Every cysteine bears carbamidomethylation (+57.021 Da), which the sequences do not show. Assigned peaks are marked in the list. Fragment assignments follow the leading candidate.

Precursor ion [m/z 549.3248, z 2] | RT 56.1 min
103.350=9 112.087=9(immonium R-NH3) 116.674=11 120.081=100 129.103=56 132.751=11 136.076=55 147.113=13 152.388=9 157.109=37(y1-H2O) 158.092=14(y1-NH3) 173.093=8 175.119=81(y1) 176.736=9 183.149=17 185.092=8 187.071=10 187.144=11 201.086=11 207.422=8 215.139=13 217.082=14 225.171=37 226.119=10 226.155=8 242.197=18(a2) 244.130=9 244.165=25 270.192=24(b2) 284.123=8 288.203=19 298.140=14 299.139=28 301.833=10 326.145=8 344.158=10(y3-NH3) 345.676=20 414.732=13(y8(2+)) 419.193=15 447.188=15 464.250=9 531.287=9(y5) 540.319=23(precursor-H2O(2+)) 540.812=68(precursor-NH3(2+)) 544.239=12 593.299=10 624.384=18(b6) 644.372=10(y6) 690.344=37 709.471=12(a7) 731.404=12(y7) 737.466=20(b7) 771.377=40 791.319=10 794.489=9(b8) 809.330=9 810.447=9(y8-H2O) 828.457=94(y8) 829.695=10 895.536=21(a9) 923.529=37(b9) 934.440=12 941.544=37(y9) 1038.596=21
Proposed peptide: RIPSIGIGER (prob. 0.99)
Modifications: none
Molecular formula: C47H84N16O14
Precursor error: -0.2 ppm
Backbone bonds with an ion: 9 of 9
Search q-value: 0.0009
Species: Stylophora pistillata
Precursor neutral mass: 1096.635 Da
Order not shown by the fragments: none

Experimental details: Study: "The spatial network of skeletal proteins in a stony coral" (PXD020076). The sample was sourced from Stylophora pistillata. The sample: material: skeleton (cleaned skeletal powder); treatment: BS3 cross-linking; extract: EDTA-soluble skeletal organic matrix. Digestion of the proteins employed trypsin. The mass spectrometer used for acquisition was Q Exactive HF.